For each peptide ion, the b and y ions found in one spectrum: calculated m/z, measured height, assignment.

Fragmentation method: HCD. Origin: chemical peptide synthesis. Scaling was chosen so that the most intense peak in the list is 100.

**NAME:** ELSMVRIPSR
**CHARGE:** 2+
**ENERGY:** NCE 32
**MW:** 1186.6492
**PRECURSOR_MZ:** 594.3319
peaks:
peak 175.119 64 "y_1";
peak 243.134 21 "b_2";
peak 262.151 2 "y_2";
peak 314.698 3 "y_5^2";
peak 330.166 14 "b_3";
peak 358.692 1 "b_6^2";
peak 359.204 43 "y_3";
peak 364.232 5 "y_6^2";
peak 429.753 7 "y_7^2";
peak 461.206 3 "b_4";
peak 472.288 26 "y_4";
peak 473.269 17 "y_8^2";
peak 529.811 100 "y_9^2";
peak 560.275 3 "b_5";
peak 628.389 3 "y_5";
peak 716.376 25 "b_6";
peak 727.457 2 "y_6";
peak 829.460 10 "b_7";
peak 858.498 1 "y_7";
peak 926.513 1 "b_8";
peak 945.530 6 "y_8";
peak 1013.545 27 "b_9"

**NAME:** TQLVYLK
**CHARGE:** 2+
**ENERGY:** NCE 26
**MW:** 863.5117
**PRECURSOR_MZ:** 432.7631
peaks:
peak 147.113 16 "y_1";
peak 230.114 59 "b_2";
peak 260.197 12 "y_2";
peak 343.198 10 "b_3";
peak 382.239 4 "y_6^2";
peak 423.260 20 "y_3";
peak 442.266 2 "b_4";
peak 522.329 26 "y_4";
peak 605.329 3 "b_5";
peak 635.413 100 "y_5";
peak 763.471 9 "y_6"

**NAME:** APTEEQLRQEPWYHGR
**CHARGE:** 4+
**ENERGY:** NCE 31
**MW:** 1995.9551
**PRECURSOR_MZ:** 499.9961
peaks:
peak 169.097 31 "b_2";
peak 175.119 25 "y_1";
peak 185.103 7 "y_3^2";
peak 232.140 18 "y_2";
peak 266.635 15 "y_4^2";
peak 270.145 8 "b_3";
peak 369.199 61 "y_3";
peak 408.201 49 "y_6^2";
peak 463.241 15 "b_8^2";
peak 527.270 15 "b_9^2";
peak 532.263 64 "y_4";
peak 533.599 21 "y_12^3";
peak 576.613 34 "y_13^3";
peak 591.791 8 "b_10^2";
peak 610.296 100 "y_14^3";
peak 614.802 8 "y_9^2";
peak 640.318 13 "b_11^2";
peak 642.647 34 "y_15^3";
peak 671.344 20 "y_10^2";
peak 718.342 16 "y_5";
peak 735.373 24 "y_11^2";
peak 799.895 54 "y_12^2";
peak 815.395 29 "y_6";
peak 864.416 23 "y_13^2";
peak 914.940 14 "y_14^2"

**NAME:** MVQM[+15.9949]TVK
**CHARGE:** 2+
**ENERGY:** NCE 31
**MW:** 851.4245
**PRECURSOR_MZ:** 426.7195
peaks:
peak 147.113 100 "y_1";
peak 231.116 23 "b_2";
peak 246.181 28 "y_2";
peak 347.229 33 "y_3";
peak 361.199 5 "y_6^2";
peak 494.264 20 "y_4";
peak 622.323 99 "y_5";
peak 721.391 63 "y_6"

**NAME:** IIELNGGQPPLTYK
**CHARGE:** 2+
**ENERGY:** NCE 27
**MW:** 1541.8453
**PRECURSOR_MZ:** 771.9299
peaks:
peak 147.113 22 "y_1";
peak 227.175 30 "b_2";
peak 310.176 10 "y_2";
peak 356.218 34 "b_3";
peak 718.413 100 "y_6";
peak 960.515 28 "y_9";
peak 1074.558 33 "y_10";
peak 1187.642 16 "y_11";
peak 1316.684 22 "y_12"

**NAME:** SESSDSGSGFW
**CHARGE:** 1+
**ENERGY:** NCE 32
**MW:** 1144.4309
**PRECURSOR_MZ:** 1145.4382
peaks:
peak 205.097 88 "y_1";
peak 217.082 100 "b_2";
peak 304.114 44 "b_3";
peak 352.166 93 "y_2";
peak 391.146 14 "b_4";
peak 409.187 12 "y_3";
peak 496.219 18 "y_4";
peak 506.173 54 "b_5";
peak 553.241 13 "y_5";
peak 593.205 31 "b_6";
peak 640.273 28 "y_6";
peak 650.226 29 "b_7";
peak 737.258 22 "b_8";
peak 794.280 47 "b_9";
peak 842.332 11 "y_8";
peak 941.348 27 "b_10"

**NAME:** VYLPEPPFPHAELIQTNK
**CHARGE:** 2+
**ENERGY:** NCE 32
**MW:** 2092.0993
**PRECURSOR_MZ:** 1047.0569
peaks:
peak 147.113 2 "y_1";
peak 261.156 7 "y_2";
peak 263.139 48 "b_2";
peak 362.203 9 "y_3";
peak 376.223 7 "b_3";
peak 490.262 6 "y_4";
peak 527.288 1 "y_9^2";
peak 575.814 3 "y_10^2";
peak 602.318 1 "b_5";
peak 603.346 3 "y_5";
peak 649.349 1 "y_11^2";
peak 697.875 3 "y_12^2";
peak 699.371 1 "b_6";
peak 716.430 3 "y_6";
peak 746.401 100 "y_13^2";
peak 810.923 1 "y_14^2";
peak 845.473 3 "y_7";
peak 859.449 12 "y_15^2";
peak 915.991 5 "y_16^2";
peak 916.510 7 "y_8";
peak 943.492 1 "b_8";
peak 997.523 1 "y_17^2";
peak 1053.569 2 "y_9";
peak 1150.621 15 "y_10";
peak 1177.604 1 "b_10";
peak 1248.641 1 "b_11";
peak 1297.690 2 "y_11";
peak 1377.684 1 "b_12";
peak 1394.743 6 "y_12";
peak 1490.768 1 "b_13";
peak 1491.795 23 "y_13";
peak 1603.852 2 "b_14";
peak 1620.838 1 "y_14";
peak 1717.891 8 "y_15";
peak 1731.911 1 "b_15";
peak 1830.975 1 "y_16"

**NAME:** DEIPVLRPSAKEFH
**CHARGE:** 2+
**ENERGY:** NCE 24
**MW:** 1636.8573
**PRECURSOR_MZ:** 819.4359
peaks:
peak 156.077 76 "y_1";
peak 245.077 37 "b_2";
peak 303.145 36 "y_2";
peak 358.161 9 "b_3";
peak 432.188 14 "y_3";
peak 631.320 6 "y_5";
peak 640.859 100 "y_11^2";
peak 668.367 7 "b_12^2";
peak 697.401 53 "y_12^2";
peak 741.901 18 "b_13^2";
peak 761.922 39 "y_13^2";
peak 815.405 12 "y_7";
peak 823.467 10 "b_7";
peak 971.506 6 "y_8";
peak 1078.589 5 "b_10";
peak 1084.590 4 "y_9";
peak 1206.684 10 "b_11";
peak 1280.711 25 "y_11";
peak 1335.727 12 "b_12";
peak 1482.795 12 "b_13"

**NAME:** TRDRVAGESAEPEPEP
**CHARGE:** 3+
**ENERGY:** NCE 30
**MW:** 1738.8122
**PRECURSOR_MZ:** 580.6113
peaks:
peak 116.071 36 "y_1";
peak 342.166 12 "y_3";
peak 373.183 2 "b_3";
peak 443.230 1 "b_8^2";
peak 486.746 1 "b_9^2";
peak 522.265 2 "b_10^2";
peak 586.786 30 "b_11^2";
peak 635.313 4 "b_12^2";
peak 699.834 100 "b_13^2";
peak 748.360 5 "b_14^2";
peak 812.882 74 "b_15^2"

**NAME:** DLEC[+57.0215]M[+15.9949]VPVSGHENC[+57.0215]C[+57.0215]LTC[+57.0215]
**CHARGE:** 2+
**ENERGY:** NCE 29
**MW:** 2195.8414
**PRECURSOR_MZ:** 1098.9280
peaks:
peak 179.048 19 "y_1";
peak 229.118 11 "b_2";
peak 280.096 39 "y_2";
peak 358.161 13 "b_3";
peak 393.180 3 "y_3";
peak 518.192 15 "b_4";
peak 553.211 4 "y_4";
peak 621.268 2 "b_11^2";
peak 665.227 27 "b_5";
peak 713.242 3 "y_5";
peak 764.295 26 "b_6";
peak 861.348 2 "b_7";
peak 902.841 2 "b_15^2";
peak 960.417 3 "b_8";
peak 1009.907 3 "b_17^2";
peak 1093.386 5 "y_8";
peak 1150.407 10 "y_9";
peak 1237.439 25 "y_10";
peak 1336.508 3 "y_11";
peak 1370.572 4 "b_12";
peak 1433.561 100 "y_12";
peak 1484.615 3 "b_13";
peak 1532.629 10 "y_13";
peak 1644.645 3 "b_14";
peak 1679.664 3 "y_14";
peak 1917.760 3 "b_16"

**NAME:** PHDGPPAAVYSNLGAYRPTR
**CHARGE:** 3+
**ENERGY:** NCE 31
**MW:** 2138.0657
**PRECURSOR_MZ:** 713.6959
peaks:
peak 175.119 7 "y_1";
peak 235.119 56 "b_2";
peak 350.146 13 "b_3";
peak 373.219 5 "y_3";
peak 407.167 4 "b_4";
peak 504.220 1 "b_5";
peak 649.336 5 "y_11^2";
peak 698.870 2 "y_12^2";
peak 734.389 7 "y_13^2";
peak 743.347 2 "b_8";
peak 769.907 5 "y_14^2";
peak 818.434 14 "y_15^2";
peak 842.416 2 "b_9";
peak 866.960 33 "y_16^2";
peak 895.471 100 "y_17^2";
peak 952.984 78 "y_18^2";
peak 1021.514 5 "y_19^2"

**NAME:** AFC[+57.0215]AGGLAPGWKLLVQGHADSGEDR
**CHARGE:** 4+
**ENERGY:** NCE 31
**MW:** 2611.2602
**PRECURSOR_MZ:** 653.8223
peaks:
peak 175.119 58 "y_1";
peak 219.113 24 "b_2";
peak 290.146 16 "y_2";
peak 379.143 34 "b_3";
peak 443.686 17 "y_8^2";
peak 472.197 12 "y_9^2";
peak 536.226 13 "y_10^2";
peak 563.242 14 "y_5";
peak 585.760 10 "y_11^2";
peak 642.302 12 "y_12^2";
peak 645.994 30 "y_18^3";
peak 678.269 19 "y_6";
peak 683.689 9 "y_19^3";
peak 698.844 14 "y_13^2";
peak 702.696 13 "y_20^3";
peak 721.703 78 "y_21^3";
peak 745.382 44 "y_22^3";
peak 749.306 18 "y_7";
peak 762.892 22 "y_14^2";
peak 798.725 10 "y_23^3";
peak 884.442 10 "y_16^2";
peak 932.969 100 "y_17^2";
peak 943.386 18 "y_9";
peak 968.487 26 "y_18^2";
peak 1071.445 10 "y_10";
peak 1082.051 12 "y_21^2";
peak 1170.513 12 "y_11";
peak 1283.597 9 "y_12"

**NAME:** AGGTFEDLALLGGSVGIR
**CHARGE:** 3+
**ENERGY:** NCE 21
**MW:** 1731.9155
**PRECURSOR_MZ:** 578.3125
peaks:
peak 129.066 2 "b_2";
peak 186.087 1 "b_3";
peak 287.135 5 "b_4";
peak 345.224 4 "y_3";
peak 379.730 15 "y_8^2";
peak 434.203 2 "b_5";
peak 436.272 5 "y_9^2";
peak 444.293 1 "y_4";
peak 471.790 1 "y_10^2";
peak 531.325 2 "y_5";
peak 563.246 2 "b_6";
peak 588.346 16 "y_6";
peak 645.368 100 "y_7";
peak 678.273 2 "b_7";
peak 723.901 7 "y_14^2";
peak 758.452 23 "y_8";
peak 791.357 5 "b_8";
peak 802.936 2 "y_16^2";
peak 862.394 29 "b_9";
peak 871.536 3 "y_9";
peak 942.573 1 "y_10";
peak 975.478 47 "b_10";
peak 1088.562 1 "b_11"

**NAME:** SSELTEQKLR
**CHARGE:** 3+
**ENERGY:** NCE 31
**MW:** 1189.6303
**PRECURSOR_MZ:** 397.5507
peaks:
peak 175.071 39 "b_2";
peak 175.119 49 "y_1";
peak 272.682 6 "y_4^2";
peak 288.203 31 "y_2";
peak 304.114 3 "b_3";
peak 337.203 10 "y_5^2";
peak 387.727 98 "y_6^2";
peak 416.298 37 "y_3";
peak 444.269 84 "y_7^2";
peak 508.790 31 "y_8^2";
peak 544.357 57 "y_4";
peak 552.306 42 "y_9^2";
peak 673.399 60 "y_5";
peak 774.447 100 "y_6";
peak 887.531 21 "y_7"